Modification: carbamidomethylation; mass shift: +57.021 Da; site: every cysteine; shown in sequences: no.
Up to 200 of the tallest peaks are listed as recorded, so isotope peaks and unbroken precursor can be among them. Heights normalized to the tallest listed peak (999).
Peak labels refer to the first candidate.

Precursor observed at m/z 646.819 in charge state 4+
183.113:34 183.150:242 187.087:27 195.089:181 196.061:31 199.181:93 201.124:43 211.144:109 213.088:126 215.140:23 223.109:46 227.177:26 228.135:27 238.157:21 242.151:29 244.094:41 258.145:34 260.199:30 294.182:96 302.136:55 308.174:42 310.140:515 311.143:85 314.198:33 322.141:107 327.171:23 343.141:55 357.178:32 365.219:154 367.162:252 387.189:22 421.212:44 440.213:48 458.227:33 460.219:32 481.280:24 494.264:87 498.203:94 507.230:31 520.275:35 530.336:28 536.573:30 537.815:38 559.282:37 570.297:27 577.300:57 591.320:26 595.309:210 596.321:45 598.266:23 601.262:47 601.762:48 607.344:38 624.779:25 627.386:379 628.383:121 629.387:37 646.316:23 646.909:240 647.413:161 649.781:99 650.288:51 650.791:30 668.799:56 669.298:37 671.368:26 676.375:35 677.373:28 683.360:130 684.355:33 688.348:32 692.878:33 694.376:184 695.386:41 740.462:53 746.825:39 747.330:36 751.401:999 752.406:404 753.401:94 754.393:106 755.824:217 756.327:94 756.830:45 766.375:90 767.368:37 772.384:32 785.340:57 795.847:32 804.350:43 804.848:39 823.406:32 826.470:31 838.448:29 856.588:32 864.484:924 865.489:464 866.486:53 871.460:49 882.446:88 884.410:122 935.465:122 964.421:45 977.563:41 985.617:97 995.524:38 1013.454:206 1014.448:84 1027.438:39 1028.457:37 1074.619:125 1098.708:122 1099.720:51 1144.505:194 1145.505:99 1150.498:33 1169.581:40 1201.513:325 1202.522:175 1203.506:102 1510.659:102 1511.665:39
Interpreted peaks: y(2) 294.182, y(3) 365.219, y(3) 2+ 183.113, y(4) 494.264, y(5) 595.309, y(6) 694.376, y(7) 751.401, y(8) 864.484, y(9) 977.563, y(10) 1074.619, y(10) 2+ 537.815, b(6) 785.340, b(7) 884.410, b(8) 1013.454, b(8) 2+ 507.230, b(9) 1144.505, b(10) 1201.513, b(10) 2+ 601.262, b(11) 2+ 649.781, b(13) 1510.659, b(13) 2+ 755.824, b(14) 2+ 804.350, y(5)-H2O 577.300, y(6)-H2O 676.375, b(3)-H2O 343.141, b(13)-H2O 2+ 746.825, int PI-CO 183.150, int IL-CO 199.181, int VT 201.124, int PI 211.144, int PD 213.088, int IL 227.177, int GVT 258.145, int TEA 302.136, int PPD 310.140, int GPPD 367.162, int GVTE 387.189, int PPDPI 520.275, int PPD isotope 311.143, b(10) 2+ isotope 601.762, b(11) 2+ isotope 650.288, b(11) 2+ 2nd isotope 650.791, y(6)-H2O isotope 677.373, y(6) isotope 695.386, b(13)-H2O 2+ isotope 747.330, y(7) isotope 752.406, b(13) 2+ isotope 756.327, b(13) 2+ 2nd isotope 756.830, b(14) 2+ isotope 804.848, y(8) isotope 865.489, y(8) 2nd isotope 866.486, b(9) isotope 1145.505, b(10) isotope 1202.522, b(13) isotope 1511.665
Potential peptides:
1) SSWWTHVEMGPPDPILGVTEAFK | 0.99
Modifications: none
Elemental formula: C120H174N28O34S
Calculated mass: 2583.2468 Da
Intensity explained: 66%
Bonds covered: 15 of 22
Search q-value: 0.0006
Precursor neutral mass: 2583.247 Da
Residues the ladder does not order: S1-H6, P12-D13, F22-K23

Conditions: The sample material stems from Mus musculus. Conditions of this sample: material: primary hepatocytes; genotype: liver-specific Cluh knockout. Protein digestion was performed with trypsin. Instrument = Q Exactive; fragmentation = HCD.